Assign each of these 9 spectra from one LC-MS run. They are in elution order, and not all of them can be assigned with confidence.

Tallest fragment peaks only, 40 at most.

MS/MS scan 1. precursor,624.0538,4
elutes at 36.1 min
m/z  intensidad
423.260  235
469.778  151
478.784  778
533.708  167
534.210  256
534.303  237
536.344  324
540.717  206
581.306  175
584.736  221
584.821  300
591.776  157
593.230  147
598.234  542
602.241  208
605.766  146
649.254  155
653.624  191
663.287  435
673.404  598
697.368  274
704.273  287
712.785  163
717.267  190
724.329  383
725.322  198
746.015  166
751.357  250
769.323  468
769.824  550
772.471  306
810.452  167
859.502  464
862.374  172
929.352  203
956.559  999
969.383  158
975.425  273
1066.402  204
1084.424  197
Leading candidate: LQ[Deamidated]EAHDEKEEDPDPSVHLYLK
Confidence: fair
Assignments:
| m/z | ion |
|---|---|
| 423.260 | y3 |
| 469.778 | y8-H2O^2 |
| 478.784 | y8^2 |
| 534.303 | PSVHL internal |
| 536.344 | y4 |
| 584.821 | y10^2 |
| 605.766 | b10^2 |
| 663.287 | b11^2 |
| 673.404 | y5 |
| 697.368 | PSVHLY internal |
| 769.323 | b13^2 |
| 769.824 | b13^2 iso1 |
| 772.471 | y6 |
| 859.502 | y7 |
| 956.559 | y8 |

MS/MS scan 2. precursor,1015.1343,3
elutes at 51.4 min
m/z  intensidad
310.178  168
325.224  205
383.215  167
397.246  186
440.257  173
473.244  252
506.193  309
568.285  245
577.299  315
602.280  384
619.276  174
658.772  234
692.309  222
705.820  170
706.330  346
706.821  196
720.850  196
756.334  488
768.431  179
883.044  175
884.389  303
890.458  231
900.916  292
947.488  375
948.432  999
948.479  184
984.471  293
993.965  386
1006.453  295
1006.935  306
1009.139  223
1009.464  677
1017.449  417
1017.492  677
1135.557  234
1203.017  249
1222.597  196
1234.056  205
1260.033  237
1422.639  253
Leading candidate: VTPVKDQGQC[Carbamidomethyl]GSC[Carbamidomethyl]WAFSSTGALEGHHAR
Confidence: good
Monoisotopic mass: 3042.3825 Da
Assignments:
| m/z | ion |
|---|---|
| 325.224 | PVK internal |
| 383.215 | y3 |
| 397.246 | b4 |
| 568.285 | y11^2 |
| 577.299 | y5 |
| 706.330 | y6 |
| 720.850 | y14^2 |
| 768.431 | b7 |
| 890.458 | y8 |
| 947.488 | y9 |
| 948.432 | y26^3 |
| 1009.139 | p-H2O^3 |
| 1009.464 | p-NH3^3 |
| 1135.557 | y11 |
| 1222.597 | y12 |
| 1234.056 | b23^2 |
| 1260.033 | y23^2 |

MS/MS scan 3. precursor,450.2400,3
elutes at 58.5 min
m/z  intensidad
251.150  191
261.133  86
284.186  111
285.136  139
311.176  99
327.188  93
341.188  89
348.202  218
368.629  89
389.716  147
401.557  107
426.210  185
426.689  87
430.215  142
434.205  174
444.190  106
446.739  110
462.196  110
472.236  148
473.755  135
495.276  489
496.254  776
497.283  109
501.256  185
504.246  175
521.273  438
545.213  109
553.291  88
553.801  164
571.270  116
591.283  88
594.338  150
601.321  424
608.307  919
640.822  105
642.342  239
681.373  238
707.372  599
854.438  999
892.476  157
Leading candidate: FPIHFVSPNYK
Confidence: firm
Monoisotopic mass: 1347.6976 Da
Assignments:
| m/z | ion |
|---|---|
| 251.150 | IH internal |
| 285.136 | HF internal |
| 348.202 | PIH internal |
| 462.196 | SPNY internal |
| 495.276 | b4 |
| 496.254 | y8^2 |
| 504.246 | y4-NH3 |
| 521.273 | y4 |
| 591.283 | y5-NH3 |
| 594.338 | PIHFV internal |
| 601.321 | y10^2 |
| 608.307 | y5 |
| 642.342 | b5 |
| 681.373 | PIHFVS internal |
| 707.372 | y6 |
| 854.438 | y7 |

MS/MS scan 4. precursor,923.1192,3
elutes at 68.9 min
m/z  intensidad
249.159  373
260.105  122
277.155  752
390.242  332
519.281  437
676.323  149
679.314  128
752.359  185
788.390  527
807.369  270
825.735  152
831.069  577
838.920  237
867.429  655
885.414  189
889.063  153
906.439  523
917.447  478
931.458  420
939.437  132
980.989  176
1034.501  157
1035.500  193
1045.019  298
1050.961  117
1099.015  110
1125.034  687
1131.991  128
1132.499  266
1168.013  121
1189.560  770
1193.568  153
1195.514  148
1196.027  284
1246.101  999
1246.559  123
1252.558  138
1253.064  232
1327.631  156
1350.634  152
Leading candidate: unidentified

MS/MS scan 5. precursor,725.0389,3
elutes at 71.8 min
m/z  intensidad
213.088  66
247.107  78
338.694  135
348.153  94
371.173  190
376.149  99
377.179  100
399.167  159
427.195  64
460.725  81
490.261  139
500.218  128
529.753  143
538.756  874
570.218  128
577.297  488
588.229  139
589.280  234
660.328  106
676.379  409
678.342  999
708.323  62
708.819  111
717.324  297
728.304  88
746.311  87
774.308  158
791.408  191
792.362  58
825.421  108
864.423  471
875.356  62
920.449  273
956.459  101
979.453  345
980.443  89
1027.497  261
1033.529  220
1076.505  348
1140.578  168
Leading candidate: DREIVHNYLLDLLEKHK with a calcium ion in place of two protons (+37.947 Da); the site is not settled
Confidence: tentative
Assignments:
| m/z | ion |
|---|---|
| 460.725 | y7^2 |
| 864.423 | b7 |
| 920.449 | y7 |
| 1027.497 | b8 |
| 1033.529 | y8 |
| 1140.578 | b9 |

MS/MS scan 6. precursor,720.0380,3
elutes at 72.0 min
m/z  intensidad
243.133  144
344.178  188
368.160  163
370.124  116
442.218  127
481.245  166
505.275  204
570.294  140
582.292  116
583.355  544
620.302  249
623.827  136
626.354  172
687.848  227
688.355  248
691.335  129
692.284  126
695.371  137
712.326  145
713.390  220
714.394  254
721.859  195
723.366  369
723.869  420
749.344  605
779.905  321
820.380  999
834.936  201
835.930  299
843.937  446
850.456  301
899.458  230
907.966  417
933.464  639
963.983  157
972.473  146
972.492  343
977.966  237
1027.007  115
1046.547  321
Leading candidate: TLEQQLAEAQLIAEDSDRK
Confidence: firm
Monoisotopic mass: 2157.0913 Da
Assignments:
| m/z | ion |
|---|---|
| 243.133 | LE internal |
| 344.178 | b3 |
| 505.275 | y4 |
| 582.292 | b5-H2O |
| 620.302 | y5 |
| 687.848 | y12^2 |
| 688.355 | y12^2 iso1 |
| 695.371 | b6-H2O |
| 713.390 | b6 |
| 723.366 | y13^2 |
| 723.869 | y13^2 iso1 |
| 749.344 | y6 |
| 779.905 | y14^2 |
| 820.380 | y7 |
| 834.936 | y15-H2O^2 |
| 843.937 | y15^2 |
| 899.458 | y16-NH3^2 |
| 907.966 | y16^2 |
| 933.464 | y8 |
| 963.983 | y17-NH3^2 |
| 972.492 | y17^2 |
| 1046.547 | y9 |

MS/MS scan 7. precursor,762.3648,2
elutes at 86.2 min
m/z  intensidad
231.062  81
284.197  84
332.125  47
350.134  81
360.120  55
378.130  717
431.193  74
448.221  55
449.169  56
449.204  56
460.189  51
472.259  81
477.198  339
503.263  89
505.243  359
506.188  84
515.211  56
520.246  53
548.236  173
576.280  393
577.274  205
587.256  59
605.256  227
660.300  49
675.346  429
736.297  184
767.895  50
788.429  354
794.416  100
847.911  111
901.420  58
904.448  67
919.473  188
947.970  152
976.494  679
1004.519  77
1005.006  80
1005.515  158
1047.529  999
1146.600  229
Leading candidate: DDMLAGMIVAGWDK isolated at M+2
Confidence: firm
Monoisotopic mass: 1520.7003 Da
Assignments:
| m/z | ion |
|---|---|
| 231.062 | b2 |
| 284.197 | IVA internal |
| 431.193 | y3-NH3 |
| 448.221 | y3 |
| 505.243 | y4 |
| 576.280 | y5 |
| 675.346 | y6 |
| 788.429 | y7 |
| 919.473 | y8 |
| 976.494 | y9 |
| 1047.529 | y10 |

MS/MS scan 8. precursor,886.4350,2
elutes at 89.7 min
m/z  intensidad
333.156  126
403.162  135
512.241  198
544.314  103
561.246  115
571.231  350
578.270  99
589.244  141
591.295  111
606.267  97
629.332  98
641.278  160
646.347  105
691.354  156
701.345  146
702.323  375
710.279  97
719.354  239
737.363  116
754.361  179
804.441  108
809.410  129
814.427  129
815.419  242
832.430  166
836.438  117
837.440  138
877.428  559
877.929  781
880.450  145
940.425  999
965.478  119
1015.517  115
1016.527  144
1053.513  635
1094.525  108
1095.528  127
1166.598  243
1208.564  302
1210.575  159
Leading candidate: FSLTIDEEVMNMLTK isolated at M+1
Confidence: good
Monoisotopic mass: 1769.8580 Da
Assignments:
| m/z | ion |
|---|---|
| 544.314 | b5-H2O |
| 719.354 | y6-H2O |
| 737.363 | y6 |
| 836.438 | y7 |
| 837.440 | y7 iso1 |
| 877.428 | p-NH3^2 |
| 877.929 | p-NH3^2 iso1 |
| 965.478 | y8 |
| 1094.525 | y9 |
| 1095.528 | y9 iso1 |

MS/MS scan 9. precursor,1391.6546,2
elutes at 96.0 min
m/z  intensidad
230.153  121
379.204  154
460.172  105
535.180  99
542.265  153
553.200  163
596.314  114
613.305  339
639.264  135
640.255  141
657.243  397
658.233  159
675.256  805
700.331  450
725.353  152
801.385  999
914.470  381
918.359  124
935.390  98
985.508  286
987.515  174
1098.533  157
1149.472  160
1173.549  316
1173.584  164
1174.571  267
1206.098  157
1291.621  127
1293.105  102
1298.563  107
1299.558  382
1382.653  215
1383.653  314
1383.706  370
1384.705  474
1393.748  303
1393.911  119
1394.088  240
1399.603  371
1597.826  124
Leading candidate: DAGD[Carbamidomethyl]ATSPYSYLTPIGMAITSAYMTK
Confidence: speculative
Alternative assignments: D[Carbamidomethyl]AGDATSPYSYLTPIGMAITSAYMTK (speculative); [Carbamidomethyl]-DAGDATSPYSYLTPIGMAITSAYMTK (speculative)
The site of the modification is ambiguous.
Assignments, assuming the first:
| m/z | ion |
|---|---|
| 230.153 | y2-H2O |
| 379.204 | y3 |
| 542.265 | y4 |
| 613.305 | y5 |
| 657.243 | b7-H2O |
| 675.256 | b7 |
| 700.331 | y6 |
| 725.353 | PYSYLT internal |
| 801.385 | y7 |
| 914.470 | y8 |
| 935.390 | b9 |
| 985.508 | y9 |
| 1098.533 | y10-H2O |
| 1173.549 | y11 |
| 1298.563 | b12 |
| 1382.653 | p-H2O^2 |
| 1383.706 | y13 |
| 1384.705 | y13 iso1 |
| 1399.603 | b13 |
| 1597.826 | y15 |

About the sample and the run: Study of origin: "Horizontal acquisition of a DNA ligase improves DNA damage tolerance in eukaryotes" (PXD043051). Source species: Adineta vaga. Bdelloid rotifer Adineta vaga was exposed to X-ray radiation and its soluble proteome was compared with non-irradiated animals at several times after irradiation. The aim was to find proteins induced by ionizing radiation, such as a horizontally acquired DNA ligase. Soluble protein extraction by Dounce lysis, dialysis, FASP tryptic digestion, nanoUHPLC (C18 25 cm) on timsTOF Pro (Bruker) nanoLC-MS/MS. Sample conditions: material: whole animal soluble protein extract. Peptides were produced with trypsin as the protease. Measured on timsTOF Pro.